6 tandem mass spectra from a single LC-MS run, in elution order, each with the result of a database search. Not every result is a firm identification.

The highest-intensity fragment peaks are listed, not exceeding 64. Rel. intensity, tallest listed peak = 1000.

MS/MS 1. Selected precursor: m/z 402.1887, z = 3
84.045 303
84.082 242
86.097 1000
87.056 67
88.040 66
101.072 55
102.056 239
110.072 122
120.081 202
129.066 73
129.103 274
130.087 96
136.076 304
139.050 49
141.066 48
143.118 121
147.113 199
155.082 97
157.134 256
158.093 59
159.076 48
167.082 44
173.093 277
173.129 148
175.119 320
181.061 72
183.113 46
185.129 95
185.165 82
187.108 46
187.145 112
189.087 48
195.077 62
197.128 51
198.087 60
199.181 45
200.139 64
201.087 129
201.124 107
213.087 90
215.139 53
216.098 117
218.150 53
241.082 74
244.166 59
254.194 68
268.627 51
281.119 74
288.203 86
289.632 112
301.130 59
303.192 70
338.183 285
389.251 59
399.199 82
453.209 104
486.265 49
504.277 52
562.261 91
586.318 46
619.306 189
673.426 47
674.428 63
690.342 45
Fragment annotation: imm E-H2O at 84.045; imm K-NH3 at 84.082; imm L/I at 86.097; a1 at 102.056; imm H at 110.072; y1-H2O at 129.103; y1-NH3 at 130.087; imm Y at 136.076; y1 at 147.113; b2-H2O at 241.082; y5++ at 338.183; y3 at 399.199; y4 at 562.261
Sequences that fit:
* EEAEALYHS[Formyl]K 0.40

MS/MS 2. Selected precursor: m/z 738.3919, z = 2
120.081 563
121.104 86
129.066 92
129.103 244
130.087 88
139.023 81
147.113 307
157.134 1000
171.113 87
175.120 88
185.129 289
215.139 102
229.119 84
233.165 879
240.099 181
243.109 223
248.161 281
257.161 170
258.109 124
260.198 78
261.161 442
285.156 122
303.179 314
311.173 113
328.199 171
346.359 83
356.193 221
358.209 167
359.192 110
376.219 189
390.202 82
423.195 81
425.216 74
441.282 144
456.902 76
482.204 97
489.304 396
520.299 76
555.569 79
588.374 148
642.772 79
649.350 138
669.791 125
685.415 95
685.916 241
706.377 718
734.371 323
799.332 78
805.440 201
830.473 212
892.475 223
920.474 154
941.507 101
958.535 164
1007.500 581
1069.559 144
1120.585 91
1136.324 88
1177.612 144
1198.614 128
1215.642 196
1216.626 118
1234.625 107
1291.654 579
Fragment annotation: y1-H2O at 129.103; y1-NH3 at 130.087; y1 at 147.113; a2 at 157.134; b2 at 185.129; y2 at 260.198; internal IGGG at 285.156; a5 at 328.199; b5 at 356.193; y7 at 649.350; y8 at 706.377; y9 at 805.440; y10 at 892.475; y11 at 1007.500; y12 at 1120.585; y13 at 1177.612; y14-H2O at 1216.626; y14 at 1234.625; y15 at 1291.654
Sequences that fit:
* AIGGGLS[Formyl]SVGGGSSTIK 0.60
* AIGGGLSS[Formyl]VGGGSSTIK 0.30
* FLEQQNQVLQTK 0.05

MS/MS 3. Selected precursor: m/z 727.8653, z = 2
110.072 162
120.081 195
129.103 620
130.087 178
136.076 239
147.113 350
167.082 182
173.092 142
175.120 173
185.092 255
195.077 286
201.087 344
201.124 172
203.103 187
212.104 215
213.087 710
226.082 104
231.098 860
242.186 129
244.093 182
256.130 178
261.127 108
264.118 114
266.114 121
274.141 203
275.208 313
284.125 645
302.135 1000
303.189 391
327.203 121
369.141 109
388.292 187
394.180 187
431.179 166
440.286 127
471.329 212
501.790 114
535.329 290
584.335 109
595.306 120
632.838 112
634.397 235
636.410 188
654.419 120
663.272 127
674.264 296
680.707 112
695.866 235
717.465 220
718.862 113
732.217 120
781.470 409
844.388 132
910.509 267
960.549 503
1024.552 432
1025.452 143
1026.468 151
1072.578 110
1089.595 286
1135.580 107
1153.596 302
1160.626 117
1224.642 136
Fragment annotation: imm F at 120.081; y1-H2O at 129.103; y1-NH3 at 130.087; y1 at 147.113; internal TA at 173.092; internal AE at 201.087; a2 at 203.103; b2-H2O at 213.087; internal EN-H2O at 226.082; b2 at 231.098; internal LK at 242.186; internal EN at 244.093; internal M[Oxidation]L at 261.127; a3 at 274.141; y2 at 275.208; b3-H2O at 284.125; b3 at 302.135; y3 at 388.292; internal FVM[Oxidation] at 394.180; b4 at 431.179; y4-CH4SO at 471.329; y4 at 535.329; y5 at 634.397; b6 at 674.264; prec-CH4SO++ at 695.866; y6-CH4SO at 717.465; prec-H2O++ at 718.862; y6 at 781.470; y7 at 910.509; y8-CH4SO at 960.549; y8 at 1024.552; y9-CH4SO at 1089.595; y9-H2O at 1135.580; y9 at 1153.596; y10-CH4SO at 1160.626; y10 at 1224.642
Sequences that fit:
* [Formyl]-TTAENEFVM[Oxidation]LKK 0.80

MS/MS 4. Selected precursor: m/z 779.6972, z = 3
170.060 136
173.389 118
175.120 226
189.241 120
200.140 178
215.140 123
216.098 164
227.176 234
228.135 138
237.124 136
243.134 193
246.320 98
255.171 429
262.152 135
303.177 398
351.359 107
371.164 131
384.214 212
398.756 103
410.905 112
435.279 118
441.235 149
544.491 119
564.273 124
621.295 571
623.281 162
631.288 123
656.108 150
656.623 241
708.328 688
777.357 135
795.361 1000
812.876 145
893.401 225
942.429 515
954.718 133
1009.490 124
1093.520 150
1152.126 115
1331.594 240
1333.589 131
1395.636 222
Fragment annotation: y1 at 175.120; internal LE-CO at 215.140; internal SQ at 216.098; a2 at 227.176; internal LE at 243.134; b2 at 255.171; y2 at 262.152; b3 at 384.214; b4 at 441.235; y5 at 564.273; y6 at 621.295; y7 at 708.328; y8-H2O at 777.357; y8 at 795.361; b8 at 893.401; y9 at 942.429; b10 at 1093.520; y13 at 1331.594; b13 at 1395.636
Sequences that fit:
* [Formyl]-LLEGEDAHLSSSQFSSGSQSSR 0.85

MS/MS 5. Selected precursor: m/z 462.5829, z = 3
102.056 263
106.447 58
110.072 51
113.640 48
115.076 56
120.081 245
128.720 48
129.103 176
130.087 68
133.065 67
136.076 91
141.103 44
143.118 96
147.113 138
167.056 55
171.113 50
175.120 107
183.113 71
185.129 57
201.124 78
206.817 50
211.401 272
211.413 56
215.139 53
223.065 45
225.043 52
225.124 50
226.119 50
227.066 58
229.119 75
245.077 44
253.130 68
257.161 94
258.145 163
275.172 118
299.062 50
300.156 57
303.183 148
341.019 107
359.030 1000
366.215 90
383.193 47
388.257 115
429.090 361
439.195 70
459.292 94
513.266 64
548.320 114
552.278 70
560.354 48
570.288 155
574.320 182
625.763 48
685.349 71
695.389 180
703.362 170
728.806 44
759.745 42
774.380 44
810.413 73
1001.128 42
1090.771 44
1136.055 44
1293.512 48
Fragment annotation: imm E at 102.056; y1-H2O at 129.103; y1-NH3 at 130.087; b2++ at 136.076; y1 at 147.113; b2-H2O at 253.130; y2-H2O at 257.161; y2-NH3 at 258.145; y2 at 275.172; internal LEG at 300.156; b3-H2O at 366.215; y3 at 388.257; y4 at 459.292; b4 at 513.266; b5-H2O at 552.278; b5 at 570.288; y5 at 574.320; y6-H2O at 685.349; y6 at 703.362
Sequences that fit:
* [Formyl]-NKLEGLEDALQK 0.80

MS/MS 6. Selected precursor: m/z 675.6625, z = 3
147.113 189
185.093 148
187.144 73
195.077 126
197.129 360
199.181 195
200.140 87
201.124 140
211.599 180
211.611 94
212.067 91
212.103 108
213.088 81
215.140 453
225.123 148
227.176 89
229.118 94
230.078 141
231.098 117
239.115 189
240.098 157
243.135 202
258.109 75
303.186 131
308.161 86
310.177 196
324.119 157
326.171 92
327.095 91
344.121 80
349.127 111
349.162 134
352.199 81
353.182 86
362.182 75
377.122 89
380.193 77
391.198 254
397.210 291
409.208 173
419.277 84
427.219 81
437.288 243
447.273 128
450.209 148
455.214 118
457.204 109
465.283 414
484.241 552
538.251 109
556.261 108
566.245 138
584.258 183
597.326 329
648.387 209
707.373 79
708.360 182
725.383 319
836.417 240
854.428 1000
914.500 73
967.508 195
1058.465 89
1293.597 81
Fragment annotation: y1 at 147.113; internal IS at 201.124; internal TT[Formyl]-H2O at 213.088; a2 at 215.140; b2-H2O at 225.123; internal ID at 229.118; internal DN at 230.078; internal TT[Formyl] at 231.098; internal EQ-H2O at 240.098; b2 at 243.135; internal EQ at 258.109; y2 at 310.177; b3-H2O at 326.171; internal DNN at 344.121; y3 at 397.210; b4-H2O at 455.214; internal IDNN at 457.204; y4 at 484.241; b5-H2O at 584.258; y5 at 597.326; y6-H2O at 707.373; y6-NH3 at 708.360; y6 at 725.383; y7-H2O at 836.417; y7 at 854.428; y8 at 967.508; b9 at 1058.465; y11-NH3 at 1293.597
Sequences that fit:
* ELTT[Formyl]EIDNNIEQISSYK 0.80
* ELT[Formyl]TEIDNNIEQISSYK 0.05
Localization is not certain.

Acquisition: The material is from Escherichia coli. The study asks how complete ammonia oxidizers (comammox Nitrospira), ammonia-oxidizing bacteria and archaea contribute to nitrification in oligotrophic carbonate-rock groundwater with different ammonium and oxygen levels. Metaproteomics of filtered groundwater biomass from four wells (oxic and oxygen-deficient aquifers) was used to confirm in situ expression of nitrification proteins, alongside qPCR, amplicon, metagenomic and 15N-incubation data. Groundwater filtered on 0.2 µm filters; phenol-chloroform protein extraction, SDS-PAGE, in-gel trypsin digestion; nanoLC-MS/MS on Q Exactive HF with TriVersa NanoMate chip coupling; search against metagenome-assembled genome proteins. Sample conditions: material: groundwater filter biomass (0.2 µm); setting: karstic carbonate rock aquifer groundwater; extract: phenol-chloroform protein extract, in-gel tryptic digest. enzyme=trypsin. Fragmentation was carried out by HCD, with Q Exactive HF as the instrument.